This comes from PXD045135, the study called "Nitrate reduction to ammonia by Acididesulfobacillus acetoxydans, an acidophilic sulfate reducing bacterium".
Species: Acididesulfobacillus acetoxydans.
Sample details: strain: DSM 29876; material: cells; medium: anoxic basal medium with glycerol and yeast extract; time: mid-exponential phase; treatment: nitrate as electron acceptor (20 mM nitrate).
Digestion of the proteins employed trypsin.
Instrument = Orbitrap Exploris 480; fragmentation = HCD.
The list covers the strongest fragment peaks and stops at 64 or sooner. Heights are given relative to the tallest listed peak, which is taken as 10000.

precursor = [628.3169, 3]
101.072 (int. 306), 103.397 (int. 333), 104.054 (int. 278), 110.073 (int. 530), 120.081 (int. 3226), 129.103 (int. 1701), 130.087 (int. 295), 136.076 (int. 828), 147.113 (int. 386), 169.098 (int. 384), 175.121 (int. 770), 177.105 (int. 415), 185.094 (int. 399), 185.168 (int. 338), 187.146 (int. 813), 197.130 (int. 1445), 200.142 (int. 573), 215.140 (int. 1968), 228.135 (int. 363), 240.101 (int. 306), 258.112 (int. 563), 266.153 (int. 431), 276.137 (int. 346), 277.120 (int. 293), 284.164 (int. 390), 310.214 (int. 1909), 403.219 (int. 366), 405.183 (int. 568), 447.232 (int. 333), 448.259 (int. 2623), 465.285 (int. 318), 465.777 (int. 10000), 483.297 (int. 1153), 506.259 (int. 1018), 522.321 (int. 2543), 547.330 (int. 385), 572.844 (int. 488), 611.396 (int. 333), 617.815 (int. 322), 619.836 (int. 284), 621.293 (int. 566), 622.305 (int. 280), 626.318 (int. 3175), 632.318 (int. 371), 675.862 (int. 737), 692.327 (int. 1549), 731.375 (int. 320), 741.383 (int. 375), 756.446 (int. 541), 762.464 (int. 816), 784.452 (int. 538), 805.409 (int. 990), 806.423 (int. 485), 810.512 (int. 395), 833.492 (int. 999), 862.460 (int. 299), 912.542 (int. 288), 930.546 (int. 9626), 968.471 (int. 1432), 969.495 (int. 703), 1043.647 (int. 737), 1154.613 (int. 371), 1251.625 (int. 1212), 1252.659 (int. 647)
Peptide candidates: {"AGFEQVPSVYIADGHHR": "secure"}
Modifications: none
Formula: C84H123N25O25
Mass error: +8.8 ppm
Explained intensity: 29%
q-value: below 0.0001
Measured neutral mass: 1881.929 Da
Residues the ladder does not order: A1-F3, P7-V9, G14-H16
Labelled peaks:
101.072 (int. 306) = a2, 103.397 (int. 333) = unknown, 104.054 (int. 278) = unknown, 110.073 (int. 530) = imm. H, 120.081 (int. 3226) = imm. F, 129.103 (int. 1701) = unknown, 130.087 (int. 295) = unknown, 136.076 (int. 828) = imm. Y, 147.113 (int. 386) = unknown, 169.098 (int. 384) = unknown, 175.121 (int. 770) = y1, 177.105 (int. 415) = unknown, 185.094 (int. 399) = unknown, 185.168 (int. 338) = unknown, 187.146 (int. 813) = unknown, 197.130 (int. 1445) = unknown, 200.142 (int. 573) = unknown, 215.140 (int. 1968) = unknown, 228.135 (int. 363) = unknown, 240.101 (int. 306) = unknown, 258.112 (int. 563) = unknown, 266.153 (int. 431) = internal VPS-18, 276.137 (int. 346) = b3, 277.120 (int. 293) = unknown, 284.164 (int. 390) = internal VPS, 310.214 (int. 1909) = unknown, 403.219 (int. 366) = unknown, 405.183 (int. 568) = b4, 447.232 (int. 333) = unknown, 448.259 (int. 2623) = unknown, 465.285 (int. 318) = unknown, 465.777 (int. 10000) = unknown, 483.297 (int. 1153) = unknown, 506.259 (int. 1018) = y4, 522.321 (int. 2543) = unknown, 547.330 (int. 385) = unknown, 572.844 (int. 488) = unknown, 611.396 (int. 333) = unknown, 617.815 (int. 322) = y11-17(2+), 619.836 (int. 284) = unknown, 621.293 (int. 566) = y5, 622.305 (int. 280) = precursor-18(3+), 626.318 (int. 3175) = y11(2+), 632.318 (int. 371) = b6, 675.862 (int. 737) = y12(2+), 692.327 (int. 1549) = y6, 731.375 (int. 320) = y13-17(2+), 741.383 (int. 375) = unknown, 756.446 (int. 541) = unknown, 762.464 (int. 816) = unknown, 784.452 (int. 538) = unknown, 805.409 (int. 990) = y7, 806.423 (int. 485) = unknown, 810.512 (int. 395) = unknown, 833.492 (int. 999) = unknown, 862.460 (int. 299) = unknown, 912.542 (int. 288) = unknown, 930.546 (int. 9626) = unknown, 968.471 (int. 1432) = y8, 969.495 (int. 703) = unknown, 1043.647 (int. 737) = unknown, 1154.613 (int. 371) = unknown, 1251.625 (int. 1212) = y11, 1252.659 (int. 647) = unknown